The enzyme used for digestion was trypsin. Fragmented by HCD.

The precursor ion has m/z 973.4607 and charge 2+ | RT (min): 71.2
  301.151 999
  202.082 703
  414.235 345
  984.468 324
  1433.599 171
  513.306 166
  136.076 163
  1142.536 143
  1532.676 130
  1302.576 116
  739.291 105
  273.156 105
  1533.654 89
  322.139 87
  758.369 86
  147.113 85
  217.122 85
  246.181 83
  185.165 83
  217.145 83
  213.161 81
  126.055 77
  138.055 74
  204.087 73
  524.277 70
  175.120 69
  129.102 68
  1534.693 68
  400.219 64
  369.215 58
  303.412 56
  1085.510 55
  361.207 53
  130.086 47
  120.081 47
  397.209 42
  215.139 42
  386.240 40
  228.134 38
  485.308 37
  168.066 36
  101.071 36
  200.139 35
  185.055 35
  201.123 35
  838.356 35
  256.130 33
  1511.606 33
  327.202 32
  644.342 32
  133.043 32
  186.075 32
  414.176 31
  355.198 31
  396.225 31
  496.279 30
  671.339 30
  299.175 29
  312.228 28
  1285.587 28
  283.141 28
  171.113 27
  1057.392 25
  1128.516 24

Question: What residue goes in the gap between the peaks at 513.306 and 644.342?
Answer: Observed difference: 131.036. Matching residue: methionine (M). Residue mass: 131.040.

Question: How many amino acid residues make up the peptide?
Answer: 17 residues long.

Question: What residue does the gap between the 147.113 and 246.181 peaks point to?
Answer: The gap is 99.068, which matches valine (V), residue mass 99.068.

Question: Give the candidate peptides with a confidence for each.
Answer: SNVIVMC(+57.02)GTPESFYDVK
Estimated probability: 99%

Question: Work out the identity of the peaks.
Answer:
- 301.15: b3
- 202.08: b2
- 414.24: b4
- 984.47: y8
- 1433.60: y12
- 513.31: b5
- 136.08: imm. Y
- 1142.54: y10
- 1532.68: y13
- 1302.58: y11
- 739.29: internal-PESFYD
- 273.16: a3
- 758.37: y6
- 147.11: y1
- 246.18: y2
- 185.17: internal-VI-CO
- 213.16: internal-VI
- 524.28: y4
- 129.10: y1-H2O
- 1085.51: y9
- 361.21: y3
- 130.09: y1-NH3
- 120.08: imm. F
- 397.21: b4-NH3
- 386.24: a4
- 485.31: a5
- 185.06: b2-NH3
- 256.13: internal-GTP
- 327.20: internal-NVI
- 644.34: b6
- 133.04: imm. C(cam)
- 396.23: b4-H2O
- 496.28: b5-NH3
- 671.34: y5
- 312.23: internal-VIV
- 283.14: b3-H2O

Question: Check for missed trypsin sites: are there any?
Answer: No site was missed.

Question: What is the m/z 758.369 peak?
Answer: That peak, m/z 758.369, is y6: the last 6 residues (SFYDVK), charge 1+.

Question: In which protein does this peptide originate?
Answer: Guanylyl cyclase C (Gucy2c, Q3UWA6, Mus musculus), residues 243 to 259.